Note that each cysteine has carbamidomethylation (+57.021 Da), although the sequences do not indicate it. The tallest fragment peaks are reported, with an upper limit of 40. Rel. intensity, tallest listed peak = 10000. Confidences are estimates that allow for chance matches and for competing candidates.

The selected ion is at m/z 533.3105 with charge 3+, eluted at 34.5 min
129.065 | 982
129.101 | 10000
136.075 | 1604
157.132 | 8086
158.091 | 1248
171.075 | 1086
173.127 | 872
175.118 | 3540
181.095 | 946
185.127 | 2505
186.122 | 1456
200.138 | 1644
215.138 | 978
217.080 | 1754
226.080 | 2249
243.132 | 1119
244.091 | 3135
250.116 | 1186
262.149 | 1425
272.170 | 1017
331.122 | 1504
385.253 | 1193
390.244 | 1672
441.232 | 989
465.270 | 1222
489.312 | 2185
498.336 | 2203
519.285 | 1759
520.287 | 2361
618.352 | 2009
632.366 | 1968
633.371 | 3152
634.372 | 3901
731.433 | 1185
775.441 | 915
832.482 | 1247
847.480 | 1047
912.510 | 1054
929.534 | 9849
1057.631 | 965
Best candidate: ALENIKPTLEVKSR
ID confidence: 99%
Modified residues: none
Precursor error: -6.4 ppm
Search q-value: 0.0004
Measured neutral mass: 1596.910 Da
Matched peaks:
a(2)	157.132
y(1)-NH3	158.091
y(1)	175.118
b(2)	185.127
internal TL	215.138
internal EN-H2O	226.080
internal LE	243.132
internal EN	244.091
y(2)	262.149
y(3)	390.244
internal PTLE	441.232
y(8)²⁺	465.270
y(4)	489.312
y(5)	618.352
y(11)-NH3²⁺	634.372
y(6)	731.433
y(7)	832.482
y(8)-NH3	912.510
y(8)	929.534
y(9)	1057.631

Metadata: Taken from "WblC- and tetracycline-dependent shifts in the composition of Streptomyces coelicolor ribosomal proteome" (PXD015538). The analysed material came from Streptomyces coelicolor A3(2). The sample: strain: A3(2); material: 70S ribosome fraction; genotype: wblC deletion mutant; treatment: tetracycline; dose: 0.25 µg/ml; time: 2 h. The digestion used trypsin. Spectra from Q Exactive, fragmentation method HCD.